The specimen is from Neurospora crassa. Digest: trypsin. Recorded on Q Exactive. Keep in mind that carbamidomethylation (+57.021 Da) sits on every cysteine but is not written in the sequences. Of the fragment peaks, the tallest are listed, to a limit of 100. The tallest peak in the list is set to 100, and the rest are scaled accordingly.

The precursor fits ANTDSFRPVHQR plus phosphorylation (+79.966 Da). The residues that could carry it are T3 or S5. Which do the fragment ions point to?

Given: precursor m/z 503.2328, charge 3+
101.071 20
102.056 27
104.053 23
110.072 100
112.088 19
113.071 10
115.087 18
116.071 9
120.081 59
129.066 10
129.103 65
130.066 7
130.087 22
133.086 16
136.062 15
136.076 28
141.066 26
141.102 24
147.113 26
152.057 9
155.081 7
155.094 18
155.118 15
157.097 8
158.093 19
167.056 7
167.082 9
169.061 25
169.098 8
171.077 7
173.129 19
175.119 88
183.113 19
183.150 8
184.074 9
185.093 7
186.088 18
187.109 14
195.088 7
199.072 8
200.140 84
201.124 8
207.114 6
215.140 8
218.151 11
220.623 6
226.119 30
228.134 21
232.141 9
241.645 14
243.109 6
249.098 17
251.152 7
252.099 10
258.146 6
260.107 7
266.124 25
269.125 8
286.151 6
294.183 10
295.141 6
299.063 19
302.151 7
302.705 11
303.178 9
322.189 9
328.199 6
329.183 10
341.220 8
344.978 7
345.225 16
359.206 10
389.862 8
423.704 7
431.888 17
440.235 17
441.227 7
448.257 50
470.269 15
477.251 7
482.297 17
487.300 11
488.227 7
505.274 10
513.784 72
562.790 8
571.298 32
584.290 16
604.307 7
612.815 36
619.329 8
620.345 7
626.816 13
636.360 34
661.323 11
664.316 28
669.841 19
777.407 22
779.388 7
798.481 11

A fit to y8^2 at 513.784 and y9^2 at 571.298 is obtained with T3 and not with S5. It sits on T3: ANT[Phospho]DSFRPVHQR.

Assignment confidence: very strong
Fragment matches: y1 (175.12), y2 (303.18), y3 (440.24), y3^2 (220.62), y5 (636.36), y7^2 (470.27), y8^2 (513.78), y9^2 (571.30), b2 (186.09), y2-NH3 (286.15), y5-NH3 (619.33), y8-NH3^2 (505.27), y9-NH3^2 (562.79), y10-H3PO4^2 (612.82), y11-H3PO4^2 (669.84), b2-NH3 (169.06), b3-H3PO4 (269.13), a2 (158.09), immonium Q (101.07), immonium H (110.07), immonium R-NH3 (112.09), immonium F (120.08)